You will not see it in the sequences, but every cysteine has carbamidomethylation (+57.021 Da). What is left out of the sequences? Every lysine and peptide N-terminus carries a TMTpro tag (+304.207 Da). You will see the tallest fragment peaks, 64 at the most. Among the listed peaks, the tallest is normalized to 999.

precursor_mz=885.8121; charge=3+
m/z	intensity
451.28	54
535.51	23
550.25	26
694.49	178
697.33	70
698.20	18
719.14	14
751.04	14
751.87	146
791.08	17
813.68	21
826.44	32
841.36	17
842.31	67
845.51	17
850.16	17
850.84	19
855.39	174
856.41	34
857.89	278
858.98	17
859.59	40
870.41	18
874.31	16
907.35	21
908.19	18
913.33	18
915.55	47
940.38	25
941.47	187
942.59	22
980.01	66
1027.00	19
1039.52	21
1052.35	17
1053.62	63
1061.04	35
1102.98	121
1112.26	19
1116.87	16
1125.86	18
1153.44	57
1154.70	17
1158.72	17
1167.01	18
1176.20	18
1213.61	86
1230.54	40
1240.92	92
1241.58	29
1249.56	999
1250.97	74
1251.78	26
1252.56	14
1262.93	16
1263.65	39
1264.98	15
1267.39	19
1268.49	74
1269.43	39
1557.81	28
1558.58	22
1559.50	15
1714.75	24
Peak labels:
  451.28 y(1)
  550.25 y(2)
  697.33 y(3)
  826.44 y(4)
  694.49 y(6)++
  751.87 y(7)++
  1714.75 y(9)
  857.89 y(9)++
  907.35 y(10)++
  1061.04 y(12)++
  842.31 b(4)
  941.47 b(5)
  1153.44 b(7)
  1268.49 b(8)
  915.55 b(10)++
  980.01 b(11)++
  1053.62 b(12)++
  1102.98 b(13)++
  698.20 y(3) 13C
  942.59 b(5) 13C
  1269.43 b(8) 13C
Match: TECFVPDDKEEFVK - 0.99
Formula: C101[13C]21H190N20[15N]6O36S | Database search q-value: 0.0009 | Source protein: Myosin-6 (MYH6, P13533) | Protein positions: 35-48 | Protein's organism: Homo sapiens | Measured neutral mass: 2654.414 Da

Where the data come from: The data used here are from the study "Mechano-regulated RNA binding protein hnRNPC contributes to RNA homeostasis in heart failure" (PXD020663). The sample was taken from Homo sapiens. Proteins were subjected to digestion with trypsin. Spectra were recorded on Orbitrap Fusion Lumos using CID fragmentation. Fragment masses are of low resolution, good to about 0.5 m/z.